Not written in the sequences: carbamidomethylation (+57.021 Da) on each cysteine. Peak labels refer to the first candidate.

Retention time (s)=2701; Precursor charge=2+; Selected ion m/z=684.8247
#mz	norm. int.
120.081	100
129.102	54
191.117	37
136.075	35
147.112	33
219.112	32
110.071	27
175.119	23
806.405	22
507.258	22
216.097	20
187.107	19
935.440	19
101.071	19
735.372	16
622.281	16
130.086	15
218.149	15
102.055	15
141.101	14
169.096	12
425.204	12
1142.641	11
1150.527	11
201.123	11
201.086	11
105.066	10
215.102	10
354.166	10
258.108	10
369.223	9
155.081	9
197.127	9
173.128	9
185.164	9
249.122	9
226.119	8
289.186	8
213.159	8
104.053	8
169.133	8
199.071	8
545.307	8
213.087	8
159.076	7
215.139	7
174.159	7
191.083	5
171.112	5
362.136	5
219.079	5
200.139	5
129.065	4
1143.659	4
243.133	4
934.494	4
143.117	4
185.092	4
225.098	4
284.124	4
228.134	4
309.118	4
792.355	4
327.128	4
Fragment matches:
m/z 147.112: y1 +K
m/z 218.149: y2 +A
m/z 289.186: y3 +A
m/z 507.258: y5 +SM
m/z 622.281: y6 +D
m/z 735.372: y7 +L
m/z 806.405: y8 +A
m/z 935.440: y9 +E
m/z 1150.527: y11 +SQ
m/z 219.112: b2 +FA
m/z 129.102: y1-H2O
m/z 130.086: y1-NH3
m/z 200.139: y2-H2O
m/z 201.123: y2-NH3
m/z 191.117: a2
m/z 159.076: int. AS
m/z 191.083: int. SM-CO
m/z 201.086: int. EA
m/z 216.097: int. SQ
m/z 219.079: int. SM
m/z 258.108: int. QE
m/z 101.071: Q immonium
m/z 102.055: E immonium
m/z 104.053: M immonium
m/z 120.081: F immonium
Rank 1: FASQEALDSMAAK [0.99]
Modified residues: none
Formula: C58H93N15O21S
Calculated monoisotopic mass: 1367.6391 Da
Bonds covered: 9 of 12
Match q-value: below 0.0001
Residues whose order the peaks leave open: F1-A2, S3-Q4, S9-M10

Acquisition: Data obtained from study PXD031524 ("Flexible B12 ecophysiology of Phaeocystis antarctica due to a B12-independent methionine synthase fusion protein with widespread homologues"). Organism of origin: Phaeocystis antarctica. Proteins were proteolysed with trypsin. The instrument used was Q Exactive.